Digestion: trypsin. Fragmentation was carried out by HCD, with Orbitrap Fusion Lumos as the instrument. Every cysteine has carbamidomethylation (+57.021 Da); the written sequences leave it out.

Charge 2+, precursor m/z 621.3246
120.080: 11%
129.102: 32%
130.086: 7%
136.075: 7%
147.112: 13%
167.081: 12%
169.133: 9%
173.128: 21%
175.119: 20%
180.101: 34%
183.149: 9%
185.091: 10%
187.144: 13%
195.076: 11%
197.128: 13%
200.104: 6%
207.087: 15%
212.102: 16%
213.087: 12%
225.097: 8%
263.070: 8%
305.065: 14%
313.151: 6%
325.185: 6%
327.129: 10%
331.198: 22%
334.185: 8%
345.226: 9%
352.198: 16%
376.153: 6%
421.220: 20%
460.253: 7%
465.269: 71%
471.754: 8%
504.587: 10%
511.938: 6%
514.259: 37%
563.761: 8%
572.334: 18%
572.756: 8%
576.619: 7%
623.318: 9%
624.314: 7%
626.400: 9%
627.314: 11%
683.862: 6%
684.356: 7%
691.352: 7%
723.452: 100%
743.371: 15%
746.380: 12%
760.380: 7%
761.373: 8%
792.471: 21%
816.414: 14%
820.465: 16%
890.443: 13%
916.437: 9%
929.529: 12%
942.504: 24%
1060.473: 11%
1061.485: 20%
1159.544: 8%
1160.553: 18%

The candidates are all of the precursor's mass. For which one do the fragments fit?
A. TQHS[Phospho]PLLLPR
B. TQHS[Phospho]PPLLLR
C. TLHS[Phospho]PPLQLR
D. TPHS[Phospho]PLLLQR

Choice C (TLHS[Phospho]PPLQLR). b and y ions that find a matching peak: 1 for A, 1 for B, 6 for C and 1 for D.

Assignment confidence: 99%
Explained peaks: 723.452: y6, 465.269: y8-H3PO4++, 514.259: y8++, 792.471: y7-H3PO4, 175.119: y1, 421.220: b4-H3PO4, 572.334: parent-H3PO4++, 352.198: b3, 187.144: a2, 890.443: y7, 197.128: b2-H2O, 929.529: y8-H3PO4, 626.400: y5, 334.185: b3-H2O